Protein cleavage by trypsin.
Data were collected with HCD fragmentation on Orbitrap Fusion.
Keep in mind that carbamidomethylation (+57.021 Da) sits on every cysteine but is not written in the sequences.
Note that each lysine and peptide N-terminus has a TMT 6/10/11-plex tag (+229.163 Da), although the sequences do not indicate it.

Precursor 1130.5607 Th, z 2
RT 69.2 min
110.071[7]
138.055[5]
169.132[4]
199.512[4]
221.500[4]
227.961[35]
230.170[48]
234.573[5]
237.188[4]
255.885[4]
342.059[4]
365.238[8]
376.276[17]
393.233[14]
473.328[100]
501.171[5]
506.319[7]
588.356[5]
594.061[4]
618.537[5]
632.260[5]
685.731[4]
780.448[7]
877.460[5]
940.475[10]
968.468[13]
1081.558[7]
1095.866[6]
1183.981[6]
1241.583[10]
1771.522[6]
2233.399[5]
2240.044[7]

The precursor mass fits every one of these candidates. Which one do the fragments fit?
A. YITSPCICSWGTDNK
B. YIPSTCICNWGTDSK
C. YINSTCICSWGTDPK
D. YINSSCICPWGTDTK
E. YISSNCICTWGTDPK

C fits best. Per candidate, the matched b and y ions number 3 for A, 3 for B, 8 for C, 3 for D and 5 for E.

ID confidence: confident, 99%
Labelled peaks: 376.276 y(1)+; 473.328 y(2)+; 588.356 y(3)+; 393.233 b(1)+; 506.319 b(2)+; 968.468 b(6)+; 1081.558 b(7)+; 1241.583 b(8)+; 365.238 a(1)+; 940.475 a(6)+; 230.170 cleaved tag